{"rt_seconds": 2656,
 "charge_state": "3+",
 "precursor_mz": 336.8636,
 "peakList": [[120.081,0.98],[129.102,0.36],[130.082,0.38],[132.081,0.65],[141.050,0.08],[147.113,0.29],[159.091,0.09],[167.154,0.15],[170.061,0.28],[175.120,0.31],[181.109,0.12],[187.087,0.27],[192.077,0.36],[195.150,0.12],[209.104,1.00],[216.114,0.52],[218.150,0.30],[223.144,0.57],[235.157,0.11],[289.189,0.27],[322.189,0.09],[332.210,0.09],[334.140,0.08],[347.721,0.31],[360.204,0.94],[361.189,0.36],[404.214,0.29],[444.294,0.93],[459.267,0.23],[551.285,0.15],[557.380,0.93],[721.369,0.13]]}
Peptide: GWAHIGVLR - confident
Mods: none | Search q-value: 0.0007 | Species: Brucella abortus | Order not shown by the fragments: G1-A3, G6-V7
Peaks accounted for: 444.294 is y(4), 557.380 is y(5), 216.114 is a(2), 361.189 is b(7)^2, 175.120 is y(1), 347.721 is y(6)^2, 721.369 is b(7), 322.189 is int(AHI), 159.091 is Imm-W

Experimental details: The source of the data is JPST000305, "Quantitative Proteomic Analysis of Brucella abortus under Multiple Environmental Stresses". Biological source: Brucella abortus. Sample conditions: strain: 104-M; material: cells. Protein cleavage by trypsin. The spectra were recorded on Q Exactive.